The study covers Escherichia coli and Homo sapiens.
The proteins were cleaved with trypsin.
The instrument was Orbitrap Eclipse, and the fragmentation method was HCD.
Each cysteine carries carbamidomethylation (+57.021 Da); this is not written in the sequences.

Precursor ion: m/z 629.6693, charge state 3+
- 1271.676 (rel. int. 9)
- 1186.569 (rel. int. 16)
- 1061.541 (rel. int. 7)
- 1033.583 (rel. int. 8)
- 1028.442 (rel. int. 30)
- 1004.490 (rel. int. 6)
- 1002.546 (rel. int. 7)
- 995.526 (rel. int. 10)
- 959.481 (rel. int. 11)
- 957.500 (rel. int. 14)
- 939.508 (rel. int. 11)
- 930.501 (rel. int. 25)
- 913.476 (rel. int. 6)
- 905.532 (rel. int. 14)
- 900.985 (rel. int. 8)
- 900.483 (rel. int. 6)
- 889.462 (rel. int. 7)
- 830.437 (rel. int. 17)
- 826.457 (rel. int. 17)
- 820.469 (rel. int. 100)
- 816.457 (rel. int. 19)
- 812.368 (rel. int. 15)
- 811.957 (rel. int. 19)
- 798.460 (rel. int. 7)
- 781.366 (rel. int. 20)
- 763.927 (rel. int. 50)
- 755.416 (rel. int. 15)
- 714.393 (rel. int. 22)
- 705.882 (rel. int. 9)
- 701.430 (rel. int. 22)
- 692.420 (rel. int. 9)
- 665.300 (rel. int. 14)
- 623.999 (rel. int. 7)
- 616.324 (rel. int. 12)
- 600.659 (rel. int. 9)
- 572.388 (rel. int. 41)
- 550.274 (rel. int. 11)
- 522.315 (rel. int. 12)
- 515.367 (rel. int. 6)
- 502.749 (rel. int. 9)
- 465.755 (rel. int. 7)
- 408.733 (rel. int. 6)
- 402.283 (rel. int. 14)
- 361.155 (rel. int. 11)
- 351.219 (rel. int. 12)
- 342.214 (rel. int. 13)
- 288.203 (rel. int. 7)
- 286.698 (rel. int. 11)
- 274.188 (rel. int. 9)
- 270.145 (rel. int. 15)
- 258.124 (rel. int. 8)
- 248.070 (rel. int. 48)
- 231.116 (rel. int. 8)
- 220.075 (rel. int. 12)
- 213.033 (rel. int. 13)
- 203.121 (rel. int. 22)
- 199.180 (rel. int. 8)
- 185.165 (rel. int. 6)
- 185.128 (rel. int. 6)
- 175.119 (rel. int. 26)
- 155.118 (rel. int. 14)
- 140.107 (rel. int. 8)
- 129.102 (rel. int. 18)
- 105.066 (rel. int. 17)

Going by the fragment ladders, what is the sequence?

Precursor record: m/z 629.6693 | charge 3+ | neutral mass 1885.986 Da.

y series read C-terminus first; origin at water plus a proton (19.018):
y1 175.119: +156.101 = R
y2 274.188: +99.069 = V
y3 402.283: +128.095 = K
y4 515.367: +113.084 = L/I
y5 572.388: +57.021 = G
y6 701.430: +129.042 = E
y7 816.457: +115.027 = D
y8 930.501: +114.044 = N
y9 1061.541: +131.040 = M
y11 1271.676: +210.135 = a gap that fits L/I + P (order open)
From the end of the y ladder to the whole peptide (MH+): 615.32 = an unread stretch

Stepping through the b ions from the N-terminus, beginning from a proton (1.007):
b2 248.070: +247.063 = a gap that fits C(+57.02) + S (order open)
b3 361.155: +113.085 = L/I
b5 616.324: +255.169 = a gap that fits R + V (order open)
b7 826.457: +210.133 = a gap that fits L/I + P (order open)
b8 957.500: +131.043 = M
b10 1186.569: +229.069 = a gap that fits D + N (order open)

These steps get as far as <gap 247.063>L<gap 255.169><gap 210.133>MNDEGLKVR, leaving the gaps open. Any L could be I.

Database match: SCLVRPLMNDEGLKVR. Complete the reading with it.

SC(cam) weighs 247.063, for the gap of 247.063.
VR weighs 255.170, for the gap of 255.169.
PL weighs 210.137, for the gap of 210.133.
Total: 1885.987 Da calculated, 1885.986 Da from the precursor.

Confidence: 0.99
Peaks accounted for: {"820.47": "y14^2", "763.93": "y13^2", "248.07": "b2", "572.39": "y5", "175.12": "y1", "930.50": "y8", "701.43": "y6", "714.39": "y12^2", "811.96": "y14-NH3^2", "816.46": "y7", "826.46": "b7", "1186.57": "b10", "755.42": "y13-NH3^2", "402.28": "y3", "957.50": "b8", "342.21": "y6-H2O^2", "616.32": "b5", "220.08": "a2", "351.22": "y6^2", "361.16": "b3", "286.70": "y5^2", "1271.68": "y11", "705.88": "y12-NH3^2", "600.66": "y15^3", "274.19": "y2", "900.99": "y15^2 iso1", "1061.54": "y9", "465.76": "y8^2", "624.00": "parent-NH3^3", "408.73": "y7^2", "900.48": "y15^2", "515.37": "y4", "913.48": "y8-NH3"}